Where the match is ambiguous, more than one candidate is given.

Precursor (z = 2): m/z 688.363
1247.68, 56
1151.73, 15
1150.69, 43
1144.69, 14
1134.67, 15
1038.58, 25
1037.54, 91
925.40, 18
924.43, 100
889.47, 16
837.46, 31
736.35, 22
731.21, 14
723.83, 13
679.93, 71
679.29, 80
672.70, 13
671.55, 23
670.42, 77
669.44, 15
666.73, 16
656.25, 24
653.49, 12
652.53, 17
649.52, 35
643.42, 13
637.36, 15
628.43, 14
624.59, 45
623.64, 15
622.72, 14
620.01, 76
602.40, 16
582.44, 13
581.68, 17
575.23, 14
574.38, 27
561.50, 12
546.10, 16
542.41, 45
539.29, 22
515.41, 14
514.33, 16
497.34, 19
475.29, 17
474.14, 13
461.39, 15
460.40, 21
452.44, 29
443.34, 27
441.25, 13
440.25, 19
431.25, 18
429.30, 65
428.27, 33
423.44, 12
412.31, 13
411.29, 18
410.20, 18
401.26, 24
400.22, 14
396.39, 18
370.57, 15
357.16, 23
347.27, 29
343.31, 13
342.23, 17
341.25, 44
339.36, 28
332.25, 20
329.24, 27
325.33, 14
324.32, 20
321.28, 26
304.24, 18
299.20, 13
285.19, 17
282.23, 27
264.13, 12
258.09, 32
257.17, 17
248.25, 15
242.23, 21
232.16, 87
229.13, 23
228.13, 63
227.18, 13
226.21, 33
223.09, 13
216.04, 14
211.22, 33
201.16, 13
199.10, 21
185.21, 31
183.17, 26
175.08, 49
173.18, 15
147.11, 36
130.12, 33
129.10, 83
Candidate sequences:
- KPILSTSGGTSDGR (99%)
Formula: C56H98N18O22; Intensity explained: 33%; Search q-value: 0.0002; Source protein: Succinyl-diaminopimelate desuccinylase (dapE, P57196); Residues: 315-328; Observed mass: 1374.711 Da
Peaks accounted for:
y1: 175.08
b2: 226.21
y2: 232.16
b3-H2O: 321.28
y3-H2O: 329.24
b3: 339.36
y3: 347.27
b4: 452.44
b5: 539.29
y13^2+: 624.59
y7: 649.52
parent-H2O^2+: 679.29
y8: 736.35
y9: 837.46
y10: 924.43
y10 M+1: 925.40
y11: 1037.54
y11 M+1: 1038.58
b12: 1144.69
y12: 1150.69
y12 M+1: 1151.73
y13: 1247.68

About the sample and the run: This sample is of Buchnera aphidicola str. APS (Acyrthosiphon pisum) origin. Protease used: trypsin. Spectrometer: Orbitrap Fusion. Fragment tolerance: 0.5 m/z.